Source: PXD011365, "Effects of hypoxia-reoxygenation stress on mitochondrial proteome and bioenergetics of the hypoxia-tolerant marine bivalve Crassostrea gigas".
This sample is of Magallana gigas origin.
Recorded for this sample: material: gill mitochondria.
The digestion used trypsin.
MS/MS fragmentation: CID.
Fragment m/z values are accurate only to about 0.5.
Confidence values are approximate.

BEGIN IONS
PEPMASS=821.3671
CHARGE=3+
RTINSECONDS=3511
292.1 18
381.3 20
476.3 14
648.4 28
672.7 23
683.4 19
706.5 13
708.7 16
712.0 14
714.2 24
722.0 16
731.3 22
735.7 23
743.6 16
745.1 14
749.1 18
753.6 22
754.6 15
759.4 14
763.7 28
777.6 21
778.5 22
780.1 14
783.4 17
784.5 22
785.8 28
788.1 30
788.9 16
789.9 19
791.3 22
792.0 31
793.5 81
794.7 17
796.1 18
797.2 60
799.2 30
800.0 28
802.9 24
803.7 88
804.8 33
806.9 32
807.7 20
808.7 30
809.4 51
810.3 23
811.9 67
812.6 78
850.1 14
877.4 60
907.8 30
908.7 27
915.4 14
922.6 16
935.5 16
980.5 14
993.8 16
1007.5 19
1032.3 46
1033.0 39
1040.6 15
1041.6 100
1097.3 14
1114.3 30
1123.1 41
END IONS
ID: GVATM(ox)PEIGYDNTGYGGDPAVYQA - fairly high
Modified residues: oxidation on M5; Theoretical neutral mass: 2461.0744 Da; Mass error: +2.1 ppm; Bonds covered: 7 of 23; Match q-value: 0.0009; Residues whose order the peaks leave open: G1-M5, P6-T13, G16-D18, P19-V21, Q23-A24
Identified fragments: 381.3 (y3), 476.3 (b5), 648.4 (y6), 683.4 (b13^2), 712.0 (b14^2), 793.5 (b15^2), 877.4 (y9), 907.8 (b18^2), 1040.6 (y10), 1041.6 (b21^2), 1114.3 (b22-18^2), 1123.1 (b22^2)